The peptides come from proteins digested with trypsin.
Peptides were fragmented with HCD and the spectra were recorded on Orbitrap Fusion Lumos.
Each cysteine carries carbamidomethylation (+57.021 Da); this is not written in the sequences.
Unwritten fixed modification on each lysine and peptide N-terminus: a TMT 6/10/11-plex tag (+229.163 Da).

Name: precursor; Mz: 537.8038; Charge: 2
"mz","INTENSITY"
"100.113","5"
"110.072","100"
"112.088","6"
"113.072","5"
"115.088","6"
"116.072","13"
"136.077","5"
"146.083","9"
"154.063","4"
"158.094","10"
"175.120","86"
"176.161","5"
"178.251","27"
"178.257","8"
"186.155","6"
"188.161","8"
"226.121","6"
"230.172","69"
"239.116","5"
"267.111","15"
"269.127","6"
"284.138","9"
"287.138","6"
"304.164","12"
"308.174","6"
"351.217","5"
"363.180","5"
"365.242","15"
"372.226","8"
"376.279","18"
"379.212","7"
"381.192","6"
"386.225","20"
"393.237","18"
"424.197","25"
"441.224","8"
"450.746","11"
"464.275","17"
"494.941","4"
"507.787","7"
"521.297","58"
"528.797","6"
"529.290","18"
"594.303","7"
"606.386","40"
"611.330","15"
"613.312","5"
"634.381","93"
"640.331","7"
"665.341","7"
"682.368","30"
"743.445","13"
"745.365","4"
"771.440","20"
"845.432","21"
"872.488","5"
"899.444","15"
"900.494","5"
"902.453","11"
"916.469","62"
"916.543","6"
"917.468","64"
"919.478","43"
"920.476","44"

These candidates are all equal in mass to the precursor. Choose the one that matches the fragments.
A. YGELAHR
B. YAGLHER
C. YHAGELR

It's B: YAGLHER.

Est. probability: 99%
Matched peaks:
- 110.072: immonium H
- 112.088: immonium R-NH3
- 136.077: immonium Y
- 158.094: y1-NH3
- 175.120: y1
- 230.172: whole tag
- 239.116: internal HE-CO
- 267.111: internal HE
- 287.138: y2-NH3
- 304.164: y2
- 308.174: internal GLH
- 365.242: a1
- 379.212: internal AGLH
- 386.225: b5²⁺
- 393.237: b1
- 424.197: y3-NH3
- 441.224: y3
- 450.746: b6²⁺
- 464.275: b2
- 521.297: b3
- 528.797: parent-H2O²⁺
- 529.290: parent-NH3²⁺
- 594.303: y5-NH3
- 606.386: a4
- 611.330: y5
- 634.381: b4
- 665.341: y6-NH3
- 682.368: y6
- 743.445: a5
- 771.440: b5